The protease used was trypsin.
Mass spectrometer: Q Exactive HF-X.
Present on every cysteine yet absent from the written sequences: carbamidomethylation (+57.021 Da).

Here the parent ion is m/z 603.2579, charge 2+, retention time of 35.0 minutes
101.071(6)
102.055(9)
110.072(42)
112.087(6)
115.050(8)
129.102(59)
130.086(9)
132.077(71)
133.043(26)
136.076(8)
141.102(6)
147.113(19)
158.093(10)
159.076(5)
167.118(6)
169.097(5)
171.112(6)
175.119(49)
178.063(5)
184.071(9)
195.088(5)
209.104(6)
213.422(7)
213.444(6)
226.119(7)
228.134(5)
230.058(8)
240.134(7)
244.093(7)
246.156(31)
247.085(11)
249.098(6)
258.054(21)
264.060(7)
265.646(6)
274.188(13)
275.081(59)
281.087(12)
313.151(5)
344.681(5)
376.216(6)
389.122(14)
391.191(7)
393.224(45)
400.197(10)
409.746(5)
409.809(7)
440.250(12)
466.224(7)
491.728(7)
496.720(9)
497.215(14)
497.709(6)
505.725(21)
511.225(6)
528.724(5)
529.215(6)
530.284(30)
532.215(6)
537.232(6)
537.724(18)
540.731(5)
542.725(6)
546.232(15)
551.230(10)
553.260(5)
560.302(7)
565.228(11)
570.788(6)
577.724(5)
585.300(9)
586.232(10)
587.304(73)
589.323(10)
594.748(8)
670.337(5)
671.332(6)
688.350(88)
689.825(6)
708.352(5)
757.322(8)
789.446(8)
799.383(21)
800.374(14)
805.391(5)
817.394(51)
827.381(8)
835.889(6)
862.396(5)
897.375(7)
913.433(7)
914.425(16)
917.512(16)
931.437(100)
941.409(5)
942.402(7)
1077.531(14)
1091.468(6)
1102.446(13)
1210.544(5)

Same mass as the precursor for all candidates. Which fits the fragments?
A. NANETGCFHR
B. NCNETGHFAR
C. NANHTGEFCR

B = NCNETGHFAR.

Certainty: 0.99
Fragment annotation:
- imm. E, 102.06
- imm. H, 110.07
- imm. R-NH3, 112.09
- imm. C(cam), 133.04
- y1-NH3, 158.09
- int. TG, 159.08
- y1, 175.12
- int. GH, 195.09
- int. NE, 244.09
- y2, 246.16
- a2, 247.09
- b2-NH3, 258.05
- b2, 275.08
- y6^2, 344.68
- b3, 389.12
- y3, 393.22
- y7-H2O^2, 400.20
- y8^2, 466.22
- y4, 530.28
- y9-H2O^2, 537.23
- y9-NH3^2, 537.72
- y9^2, 546.23
- y5, 587.30
- p-NH3^2, 594.75
- y6-H2O, 670.34
- y6-NH3, 671.33
- y6, 688.35
- y7-H2O, 799.38
- y7-NH3, 800.37
- y7, 817.39
- y8-H2O, 913.43
- y8, 931.44
- y9, 1091.47